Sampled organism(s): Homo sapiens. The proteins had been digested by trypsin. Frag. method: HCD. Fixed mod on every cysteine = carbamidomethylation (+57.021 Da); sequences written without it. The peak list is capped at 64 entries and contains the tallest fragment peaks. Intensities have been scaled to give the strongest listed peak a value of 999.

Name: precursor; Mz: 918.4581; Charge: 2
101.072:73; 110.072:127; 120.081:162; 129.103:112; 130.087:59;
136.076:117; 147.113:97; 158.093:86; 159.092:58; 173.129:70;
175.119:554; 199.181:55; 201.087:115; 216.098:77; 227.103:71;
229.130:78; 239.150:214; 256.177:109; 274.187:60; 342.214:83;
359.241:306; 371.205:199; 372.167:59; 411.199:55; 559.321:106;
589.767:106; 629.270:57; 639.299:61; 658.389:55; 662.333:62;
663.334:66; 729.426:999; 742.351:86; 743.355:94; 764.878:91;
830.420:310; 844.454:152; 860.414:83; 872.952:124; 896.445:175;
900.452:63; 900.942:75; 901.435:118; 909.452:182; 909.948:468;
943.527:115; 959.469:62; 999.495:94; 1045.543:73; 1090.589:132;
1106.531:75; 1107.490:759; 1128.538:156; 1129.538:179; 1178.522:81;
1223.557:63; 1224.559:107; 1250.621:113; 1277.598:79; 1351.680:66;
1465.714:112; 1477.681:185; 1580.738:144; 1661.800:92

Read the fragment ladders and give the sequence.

Charge 2+ and m/z 918.4581 put the neutral mass of the precursor at 1834.902 Da.

y ladder, read from the C-terminal end, beginning with water plus a proton (19.018):
y1 175.119: +156.101 = R
y3 359.241: +184.122 = possibly A + L/I (order not shown)
y5 559.321: +200.080 = possibly A + E (order not shown)
y6 658.389: +99.068 = V
y7 729.426: +71.037 = A
y8 844.454: +115.028 = D
y9 943.527: +99.073 = V
y10 1090.589: +147.062 = F
y11 1250.621: +160.032 = C(+57.02)
y12 1351.680: +101.059 = T
y13 1465.714: +114.034 = N
y14 1580.738: +115.024 = a gap consistent with D
Beyond the last y ion, up to the whole peptide (MH+): 255.17 = possibly R + V (order not shown)

b series, read from the N-terminus, beginning at a proton (1.007):
b2 256.177: +255.170 = possibly R + V (order not shown)
b3 371.205: +115.028 = a gap consistent with D
b 1107.490: +736.285 = residues left unassigned
b 1178.522: +71.032 = A
b 1277.598: +99.076 = V
b 1477.681: +200.083 = possibly A + E (order not shown)
b 1661.800: +184.119 = possibly A + L/I (order not shown)
The whole peptide (MH+ - H2O) lies 156.10 above the last b ion, matching R

Sequence with mass gaps: {255.170}{115.028}NTCFVDAV{200.083}{184.119}R.

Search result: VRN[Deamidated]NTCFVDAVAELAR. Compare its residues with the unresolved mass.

255.170 Da is VR, whose residues add up to 255.170.
115.028 Da is N[Deamidated], whose residues add up to 115.027.
200.083 Da is AE, whose residues add up to 200.080.
184.119 Da is LA, whose residues add up to 184.121.
Calculated mass 1834.900 Da; observed 1834.902 Da.

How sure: almost certain
Peak annotations: 175.119 y1, 359.241 y3, 559.321 y5, 658.389 y6, 729.426 y7, 844.454 y8, 943.527 y9, 1090.589 y10, 1250.621 y11, 1351.680 y12, 1465.714 y13, 1580.738 y14, 256.177 b2, 371.205 b3, 1107.490 b9, 1178.522 b10, 589.767 b10++, 1277.598 b11, 639.299 b11++, 1477.681 b13, 1661.800 b15, 158.093 y1-NH3, 229.130 y2-NH3, 342.214 y3-NH3, 860.414 y15-NH3++, 239.150 b2-NH3, 909.452 precursor-H2O++, 909.948 precursor-NH3++, 201.087 int. AE, 216.098 int. NT, 120.081 imm. F